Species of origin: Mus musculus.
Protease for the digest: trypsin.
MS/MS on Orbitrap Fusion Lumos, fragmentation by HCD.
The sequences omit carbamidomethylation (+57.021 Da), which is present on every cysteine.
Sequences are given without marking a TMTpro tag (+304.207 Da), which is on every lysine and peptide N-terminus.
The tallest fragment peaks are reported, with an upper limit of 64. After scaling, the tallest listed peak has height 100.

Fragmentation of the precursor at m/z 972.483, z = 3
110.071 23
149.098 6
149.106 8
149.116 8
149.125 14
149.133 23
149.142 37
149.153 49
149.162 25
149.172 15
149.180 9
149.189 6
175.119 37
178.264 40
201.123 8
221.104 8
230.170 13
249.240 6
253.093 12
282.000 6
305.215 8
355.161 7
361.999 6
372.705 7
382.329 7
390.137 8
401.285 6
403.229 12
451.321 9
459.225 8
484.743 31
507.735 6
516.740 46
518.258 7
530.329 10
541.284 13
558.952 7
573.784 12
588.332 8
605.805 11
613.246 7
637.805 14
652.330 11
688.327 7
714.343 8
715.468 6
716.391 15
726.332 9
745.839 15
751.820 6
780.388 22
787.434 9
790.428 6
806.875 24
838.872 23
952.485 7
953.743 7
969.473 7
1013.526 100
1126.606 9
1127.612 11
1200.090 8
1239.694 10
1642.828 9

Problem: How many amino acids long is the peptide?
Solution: It contains 22 residues.

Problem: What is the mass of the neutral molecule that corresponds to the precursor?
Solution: A neutral mass of 2914.427 Da follows from (m/z − 1.00728) × 3.

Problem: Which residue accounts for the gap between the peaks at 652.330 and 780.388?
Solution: A gap of 128.058 fits glutamine (Q), residue mass 128.059.

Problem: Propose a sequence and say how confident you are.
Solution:
1. M(+15.99)AEQHDLETDADLLPEQEEIIR (99%)

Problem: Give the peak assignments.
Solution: 110.071 is immonium H, 175.119 is y1, 305.215 is cleaved tag, 355.161 is internal PEQ, 401.285 is y3, 459.225 is b5++, 507.735 is b6-H2O++, 516.740 is b6++, 530.329 is y4, 588.332 is b3-CH4SO, 613.246 is internal PEQEE, 637.805 is b8++, 652.330 is b3, 688.327 is b9++, 716.391 is b4-CH4SO, 726.332 is internal PEQEEI, 745.839 is b10++, 780.388 is b4, 787.434 is y6, 838.872 is b12++, 1013.526 is y8, 1126.606 is y9, 1127.612 is y9 isotope, 1239.694 is y10

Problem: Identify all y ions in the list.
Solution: y1, y3, y4, y6, y8, y9 and y10.

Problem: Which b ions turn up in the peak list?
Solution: b3, b4, b5, b6, b8, b9, b10 and b12.